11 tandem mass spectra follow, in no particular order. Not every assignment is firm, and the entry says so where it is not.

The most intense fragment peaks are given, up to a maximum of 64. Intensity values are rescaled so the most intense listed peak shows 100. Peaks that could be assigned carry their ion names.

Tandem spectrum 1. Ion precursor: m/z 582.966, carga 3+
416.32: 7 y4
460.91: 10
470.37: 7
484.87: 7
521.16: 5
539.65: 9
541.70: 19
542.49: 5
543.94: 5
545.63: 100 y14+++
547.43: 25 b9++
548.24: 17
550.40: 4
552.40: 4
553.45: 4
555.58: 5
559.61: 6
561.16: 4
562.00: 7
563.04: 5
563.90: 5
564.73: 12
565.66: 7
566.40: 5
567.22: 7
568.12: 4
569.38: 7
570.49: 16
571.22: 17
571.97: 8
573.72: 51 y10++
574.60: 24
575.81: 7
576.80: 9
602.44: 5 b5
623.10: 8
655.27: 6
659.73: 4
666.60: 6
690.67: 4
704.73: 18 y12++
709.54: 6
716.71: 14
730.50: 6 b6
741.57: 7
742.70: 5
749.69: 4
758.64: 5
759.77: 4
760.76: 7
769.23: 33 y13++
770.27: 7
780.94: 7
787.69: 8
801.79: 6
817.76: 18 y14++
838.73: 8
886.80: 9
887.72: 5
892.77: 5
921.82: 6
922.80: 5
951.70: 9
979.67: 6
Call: LPEYVQYISTHPSGR (0.99)

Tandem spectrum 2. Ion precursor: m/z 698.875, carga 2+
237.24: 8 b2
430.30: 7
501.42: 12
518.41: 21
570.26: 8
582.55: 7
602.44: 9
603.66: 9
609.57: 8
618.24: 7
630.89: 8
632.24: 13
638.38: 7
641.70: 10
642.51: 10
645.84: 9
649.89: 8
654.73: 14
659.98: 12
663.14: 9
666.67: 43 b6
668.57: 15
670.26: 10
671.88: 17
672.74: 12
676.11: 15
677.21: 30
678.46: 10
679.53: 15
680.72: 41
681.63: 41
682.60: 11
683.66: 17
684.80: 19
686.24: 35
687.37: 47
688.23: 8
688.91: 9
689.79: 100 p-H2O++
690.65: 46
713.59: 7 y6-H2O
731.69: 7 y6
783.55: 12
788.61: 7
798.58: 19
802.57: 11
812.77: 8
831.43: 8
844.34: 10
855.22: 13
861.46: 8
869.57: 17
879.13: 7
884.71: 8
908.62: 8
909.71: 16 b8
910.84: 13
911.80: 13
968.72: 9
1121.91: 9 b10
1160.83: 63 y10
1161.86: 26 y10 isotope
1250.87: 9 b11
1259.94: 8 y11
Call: HVTTNLQDLVEK (0.99)

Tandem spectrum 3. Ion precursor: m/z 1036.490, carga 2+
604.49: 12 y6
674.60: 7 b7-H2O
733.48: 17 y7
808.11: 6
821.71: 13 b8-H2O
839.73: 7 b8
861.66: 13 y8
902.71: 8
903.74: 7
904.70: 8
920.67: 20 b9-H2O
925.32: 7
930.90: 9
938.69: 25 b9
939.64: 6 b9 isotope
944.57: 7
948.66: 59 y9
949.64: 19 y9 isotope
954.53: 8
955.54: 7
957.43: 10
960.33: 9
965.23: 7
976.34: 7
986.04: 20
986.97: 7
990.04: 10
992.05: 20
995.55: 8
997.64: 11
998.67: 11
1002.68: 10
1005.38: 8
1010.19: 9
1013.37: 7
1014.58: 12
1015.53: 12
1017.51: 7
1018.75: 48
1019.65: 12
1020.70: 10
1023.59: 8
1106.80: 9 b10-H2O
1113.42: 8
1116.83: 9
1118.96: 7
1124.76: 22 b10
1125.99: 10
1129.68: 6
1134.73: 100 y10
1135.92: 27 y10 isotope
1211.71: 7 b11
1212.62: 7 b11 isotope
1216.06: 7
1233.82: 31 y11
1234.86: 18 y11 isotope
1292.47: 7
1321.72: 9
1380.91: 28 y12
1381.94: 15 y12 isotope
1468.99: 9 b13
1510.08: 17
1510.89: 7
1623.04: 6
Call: SFGSALEFVWSQEGDSAVR (0.99)

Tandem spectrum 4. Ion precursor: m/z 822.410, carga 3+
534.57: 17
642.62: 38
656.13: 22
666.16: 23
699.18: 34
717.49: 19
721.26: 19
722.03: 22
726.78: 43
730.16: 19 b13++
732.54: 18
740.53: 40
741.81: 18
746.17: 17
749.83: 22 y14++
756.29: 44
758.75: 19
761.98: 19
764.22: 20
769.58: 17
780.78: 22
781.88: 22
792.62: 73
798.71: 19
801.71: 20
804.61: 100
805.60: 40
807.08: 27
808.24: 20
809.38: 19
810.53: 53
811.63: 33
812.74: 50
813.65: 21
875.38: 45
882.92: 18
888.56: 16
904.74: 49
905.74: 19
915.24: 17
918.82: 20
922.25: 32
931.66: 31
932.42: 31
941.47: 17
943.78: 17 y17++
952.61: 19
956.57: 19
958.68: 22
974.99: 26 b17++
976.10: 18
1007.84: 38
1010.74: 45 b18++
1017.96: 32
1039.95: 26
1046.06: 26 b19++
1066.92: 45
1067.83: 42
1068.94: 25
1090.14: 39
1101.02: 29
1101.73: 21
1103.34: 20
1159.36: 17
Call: FVGYLEEEAVASYTEFLAALDK (0.60) / another sequence or form (0.40)

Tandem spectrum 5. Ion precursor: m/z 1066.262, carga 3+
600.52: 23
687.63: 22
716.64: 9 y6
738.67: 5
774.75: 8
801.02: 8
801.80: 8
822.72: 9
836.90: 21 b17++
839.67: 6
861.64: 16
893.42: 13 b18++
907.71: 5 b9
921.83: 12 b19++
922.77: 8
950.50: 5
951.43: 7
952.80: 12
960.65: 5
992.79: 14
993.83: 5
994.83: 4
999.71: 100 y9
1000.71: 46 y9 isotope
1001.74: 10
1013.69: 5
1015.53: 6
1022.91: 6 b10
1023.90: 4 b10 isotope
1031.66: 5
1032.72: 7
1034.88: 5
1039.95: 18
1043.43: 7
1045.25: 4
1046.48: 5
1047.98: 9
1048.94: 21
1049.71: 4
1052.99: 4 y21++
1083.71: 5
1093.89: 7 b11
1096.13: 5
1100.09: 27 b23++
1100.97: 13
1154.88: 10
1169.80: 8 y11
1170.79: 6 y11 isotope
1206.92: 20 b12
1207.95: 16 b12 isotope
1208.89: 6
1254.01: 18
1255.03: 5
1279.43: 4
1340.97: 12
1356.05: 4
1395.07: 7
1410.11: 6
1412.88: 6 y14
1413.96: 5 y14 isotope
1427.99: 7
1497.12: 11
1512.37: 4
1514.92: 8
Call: ILALPISAQDALPILAALGGEVAPADWQGGLR (0.90)

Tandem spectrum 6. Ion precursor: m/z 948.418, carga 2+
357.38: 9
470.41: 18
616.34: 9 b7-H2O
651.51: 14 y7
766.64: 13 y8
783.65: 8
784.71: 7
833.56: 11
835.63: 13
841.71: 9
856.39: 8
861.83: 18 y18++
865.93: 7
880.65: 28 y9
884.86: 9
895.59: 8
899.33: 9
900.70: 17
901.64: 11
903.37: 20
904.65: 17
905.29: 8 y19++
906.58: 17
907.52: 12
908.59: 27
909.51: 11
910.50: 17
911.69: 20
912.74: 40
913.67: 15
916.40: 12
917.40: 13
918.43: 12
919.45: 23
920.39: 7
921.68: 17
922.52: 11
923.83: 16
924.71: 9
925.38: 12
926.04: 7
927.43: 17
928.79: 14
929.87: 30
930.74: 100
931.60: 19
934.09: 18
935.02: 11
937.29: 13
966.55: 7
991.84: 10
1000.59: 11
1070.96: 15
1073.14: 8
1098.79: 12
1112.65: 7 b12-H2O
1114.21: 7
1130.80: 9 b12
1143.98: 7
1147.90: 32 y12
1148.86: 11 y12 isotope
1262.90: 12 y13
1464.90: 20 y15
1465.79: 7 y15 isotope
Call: SSSAVSDDPVANDSGASSSR (0.90)

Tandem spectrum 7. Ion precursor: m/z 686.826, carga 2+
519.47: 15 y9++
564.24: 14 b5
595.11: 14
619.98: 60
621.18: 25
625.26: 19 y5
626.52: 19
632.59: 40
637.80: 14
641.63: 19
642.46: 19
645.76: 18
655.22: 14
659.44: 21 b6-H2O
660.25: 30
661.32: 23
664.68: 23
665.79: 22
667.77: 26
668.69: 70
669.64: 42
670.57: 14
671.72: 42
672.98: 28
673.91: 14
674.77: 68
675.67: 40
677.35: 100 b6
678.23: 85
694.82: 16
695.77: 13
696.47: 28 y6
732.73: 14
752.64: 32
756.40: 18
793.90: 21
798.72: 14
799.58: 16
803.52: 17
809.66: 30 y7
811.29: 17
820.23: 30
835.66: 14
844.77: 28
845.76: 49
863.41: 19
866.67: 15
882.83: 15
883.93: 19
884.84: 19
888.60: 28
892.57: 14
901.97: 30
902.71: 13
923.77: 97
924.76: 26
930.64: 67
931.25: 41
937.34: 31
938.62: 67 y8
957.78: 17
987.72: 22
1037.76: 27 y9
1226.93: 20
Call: DGYVEIAEMFAK (0.99)

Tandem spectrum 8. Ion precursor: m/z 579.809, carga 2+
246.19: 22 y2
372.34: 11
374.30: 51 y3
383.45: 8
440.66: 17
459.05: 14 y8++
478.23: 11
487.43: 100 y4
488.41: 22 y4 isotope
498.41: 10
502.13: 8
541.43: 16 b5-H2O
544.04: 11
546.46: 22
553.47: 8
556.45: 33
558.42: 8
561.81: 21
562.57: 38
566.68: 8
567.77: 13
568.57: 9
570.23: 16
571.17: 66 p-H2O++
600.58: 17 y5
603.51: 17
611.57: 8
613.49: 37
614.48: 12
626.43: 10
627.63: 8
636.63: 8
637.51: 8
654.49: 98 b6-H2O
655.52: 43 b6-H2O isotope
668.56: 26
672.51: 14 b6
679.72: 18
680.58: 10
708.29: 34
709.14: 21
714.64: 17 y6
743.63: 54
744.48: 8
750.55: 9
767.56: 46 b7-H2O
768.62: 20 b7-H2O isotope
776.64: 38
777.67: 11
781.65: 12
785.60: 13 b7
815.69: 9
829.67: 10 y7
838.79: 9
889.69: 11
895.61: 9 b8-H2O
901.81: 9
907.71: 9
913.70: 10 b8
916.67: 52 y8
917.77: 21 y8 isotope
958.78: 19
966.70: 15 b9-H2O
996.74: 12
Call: ELSDNILQAR (0.99)

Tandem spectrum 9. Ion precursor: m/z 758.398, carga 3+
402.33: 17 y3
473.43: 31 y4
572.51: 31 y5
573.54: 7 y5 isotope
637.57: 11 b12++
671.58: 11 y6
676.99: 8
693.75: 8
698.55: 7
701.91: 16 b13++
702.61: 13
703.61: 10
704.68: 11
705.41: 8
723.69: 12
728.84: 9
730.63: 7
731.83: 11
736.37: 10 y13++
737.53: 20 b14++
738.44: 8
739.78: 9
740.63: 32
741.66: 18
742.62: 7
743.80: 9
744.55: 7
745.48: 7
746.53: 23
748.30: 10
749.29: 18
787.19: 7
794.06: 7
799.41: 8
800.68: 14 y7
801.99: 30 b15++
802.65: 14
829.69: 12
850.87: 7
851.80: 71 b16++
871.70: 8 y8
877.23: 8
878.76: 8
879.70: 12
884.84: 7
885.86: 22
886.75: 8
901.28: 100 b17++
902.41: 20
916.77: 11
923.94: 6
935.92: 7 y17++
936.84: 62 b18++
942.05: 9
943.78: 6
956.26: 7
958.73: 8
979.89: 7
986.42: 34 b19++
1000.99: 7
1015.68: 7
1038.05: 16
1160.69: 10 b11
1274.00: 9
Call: AQGFLANTVEEIEAEVVAVQR (0.99)

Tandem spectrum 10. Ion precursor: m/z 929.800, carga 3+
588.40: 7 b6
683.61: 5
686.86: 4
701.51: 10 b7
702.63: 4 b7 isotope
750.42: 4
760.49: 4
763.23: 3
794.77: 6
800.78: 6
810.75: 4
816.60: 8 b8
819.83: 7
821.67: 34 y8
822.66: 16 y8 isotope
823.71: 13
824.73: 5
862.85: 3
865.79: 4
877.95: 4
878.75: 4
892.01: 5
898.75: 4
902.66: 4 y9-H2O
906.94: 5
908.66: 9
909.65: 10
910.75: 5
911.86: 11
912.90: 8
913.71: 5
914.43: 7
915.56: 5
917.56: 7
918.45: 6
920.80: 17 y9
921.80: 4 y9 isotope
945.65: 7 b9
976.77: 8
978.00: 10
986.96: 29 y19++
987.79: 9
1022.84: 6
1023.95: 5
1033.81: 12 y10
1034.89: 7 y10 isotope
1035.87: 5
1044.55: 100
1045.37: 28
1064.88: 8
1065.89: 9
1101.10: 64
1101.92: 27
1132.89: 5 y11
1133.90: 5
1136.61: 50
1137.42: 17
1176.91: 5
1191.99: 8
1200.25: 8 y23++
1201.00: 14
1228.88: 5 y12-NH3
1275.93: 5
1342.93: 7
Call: DSGEQALDEPVQEGSLVIVPANHPSAK (0.90)

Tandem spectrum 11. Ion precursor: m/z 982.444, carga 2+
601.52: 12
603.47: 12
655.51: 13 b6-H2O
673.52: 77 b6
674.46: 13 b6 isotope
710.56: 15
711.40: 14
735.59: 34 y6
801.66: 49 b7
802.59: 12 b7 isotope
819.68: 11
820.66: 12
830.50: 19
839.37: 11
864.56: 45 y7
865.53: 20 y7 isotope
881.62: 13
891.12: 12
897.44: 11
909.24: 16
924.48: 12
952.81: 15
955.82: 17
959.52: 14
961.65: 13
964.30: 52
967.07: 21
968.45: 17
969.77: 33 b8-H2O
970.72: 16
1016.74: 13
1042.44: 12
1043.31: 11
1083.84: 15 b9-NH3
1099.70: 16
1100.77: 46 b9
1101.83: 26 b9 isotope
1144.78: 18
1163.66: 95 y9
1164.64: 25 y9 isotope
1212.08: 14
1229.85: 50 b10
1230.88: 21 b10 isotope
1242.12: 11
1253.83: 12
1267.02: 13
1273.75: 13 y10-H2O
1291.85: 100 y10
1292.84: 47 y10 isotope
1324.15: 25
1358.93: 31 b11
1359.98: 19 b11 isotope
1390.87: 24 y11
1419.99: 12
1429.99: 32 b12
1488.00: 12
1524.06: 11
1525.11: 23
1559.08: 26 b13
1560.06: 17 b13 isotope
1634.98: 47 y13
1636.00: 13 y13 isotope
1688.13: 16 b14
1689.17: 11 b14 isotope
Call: SLEPFVQWLEEAEEEE (0.99)

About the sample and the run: The sample derives from Selaginella moellendorffii. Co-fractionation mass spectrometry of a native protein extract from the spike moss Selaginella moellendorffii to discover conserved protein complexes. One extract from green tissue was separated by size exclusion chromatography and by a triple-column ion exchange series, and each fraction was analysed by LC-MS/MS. Protease: trypsin. Note that the instrument was Orbitrap Fusion Lumos. Fragment masses are of low resolution, good to about 0.5 m/z.